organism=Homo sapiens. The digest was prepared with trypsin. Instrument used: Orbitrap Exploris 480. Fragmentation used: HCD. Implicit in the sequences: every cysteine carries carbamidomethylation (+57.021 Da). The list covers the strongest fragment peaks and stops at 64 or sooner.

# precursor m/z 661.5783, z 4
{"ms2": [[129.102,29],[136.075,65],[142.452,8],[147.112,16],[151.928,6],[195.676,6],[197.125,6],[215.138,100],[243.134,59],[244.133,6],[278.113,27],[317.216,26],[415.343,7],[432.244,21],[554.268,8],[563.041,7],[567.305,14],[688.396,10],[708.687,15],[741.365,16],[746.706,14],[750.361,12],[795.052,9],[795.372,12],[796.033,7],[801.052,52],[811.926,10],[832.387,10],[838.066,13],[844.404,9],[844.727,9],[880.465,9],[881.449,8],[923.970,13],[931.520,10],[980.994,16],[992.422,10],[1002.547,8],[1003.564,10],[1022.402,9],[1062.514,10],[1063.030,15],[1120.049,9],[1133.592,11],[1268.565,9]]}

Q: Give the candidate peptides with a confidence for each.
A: LEYNYNSHNVYIMADKQKN[+0.9840]GIK (0.98)

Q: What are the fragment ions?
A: 147.112 (y1), 317.216 (y3), 432.244 (y4), 688.396 (y6), 931.520 (y8), 1002.547 (y9), 1133.592 (y10), 567.305 (y10²⁺), 811.926 (y14²⁺), 880.465 (y15²⁺), 923.970 (y16²⁺), 980.994 (y17²⁺), 1062.514 (y18²⁺), 708.687 (y18³⁺), 746.706 (y19³⁺), 801.052 (y20³⁺), 243.134 (b2), 795.372 (b20³⁺), 129.102 (y1-H2O), 215.138 (a2), 278.113 (int YN), 136.075 (imm Y)

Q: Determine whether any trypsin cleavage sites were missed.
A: 2 missed, following K16 and K18.

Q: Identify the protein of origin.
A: Green fluorescent protein (GFP, P42212, Aequorea victoria), residues 141 to 162.